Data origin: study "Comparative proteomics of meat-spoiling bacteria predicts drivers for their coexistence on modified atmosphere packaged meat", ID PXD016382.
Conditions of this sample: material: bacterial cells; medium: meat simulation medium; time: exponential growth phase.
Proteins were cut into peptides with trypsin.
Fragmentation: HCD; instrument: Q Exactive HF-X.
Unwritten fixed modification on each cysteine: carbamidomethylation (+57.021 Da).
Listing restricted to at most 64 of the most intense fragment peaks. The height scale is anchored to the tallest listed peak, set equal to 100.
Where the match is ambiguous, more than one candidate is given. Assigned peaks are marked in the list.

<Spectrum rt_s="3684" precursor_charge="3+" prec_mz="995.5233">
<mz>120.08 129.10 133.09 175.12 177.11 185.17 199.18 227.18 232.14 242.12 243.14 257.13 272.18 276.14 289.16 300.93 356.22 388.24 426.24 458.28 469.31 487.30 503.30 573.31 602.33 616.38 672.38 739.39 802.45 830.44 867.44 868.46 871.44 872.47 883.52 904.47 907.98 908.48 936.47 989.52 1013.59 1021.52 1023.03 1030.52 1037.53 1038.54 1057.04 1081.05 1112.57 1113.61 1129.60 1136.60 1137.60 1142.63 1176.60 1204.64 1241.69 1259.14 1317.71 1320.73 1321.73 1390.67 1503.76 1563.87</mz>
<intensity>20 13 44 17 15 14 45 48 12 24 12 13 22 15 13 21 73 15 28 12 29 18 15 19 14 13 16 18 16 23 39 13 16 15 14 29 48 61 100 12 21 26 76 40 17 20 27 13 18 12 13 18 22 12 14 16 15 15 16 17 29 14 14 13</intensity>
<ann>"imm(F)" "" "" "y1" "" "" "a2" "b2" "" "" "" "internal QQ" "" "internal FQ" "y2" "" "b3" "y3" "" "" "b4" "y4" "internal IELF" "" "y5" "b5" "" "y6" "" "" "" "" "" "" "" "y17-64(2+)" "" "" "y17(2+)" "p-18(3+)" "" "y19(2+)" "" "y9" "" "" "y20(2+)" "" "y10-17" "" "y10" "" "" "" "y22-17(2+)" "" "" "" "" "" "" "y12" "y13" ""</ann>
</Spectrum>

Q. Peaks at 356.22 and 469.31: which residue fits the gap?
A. Observed difference: 113.09. Matching residue: leucine or isoleucine (L/I). Residue mass: 113.08.

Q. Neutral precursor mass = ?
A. The calculation (m/z − 1.00728) × 3 returns 2983.548 Da.

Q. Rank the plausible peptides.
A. LIELFQQAGLPDGVLNM(+15.99)VYGAHDVVNR [probable]

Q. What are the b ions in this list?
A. b2, b3, b4 and b5.

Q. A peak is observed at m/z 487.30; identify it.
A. The peak at m/z 487.30 is y4: the last 4 residues (VVNR), charge 1+.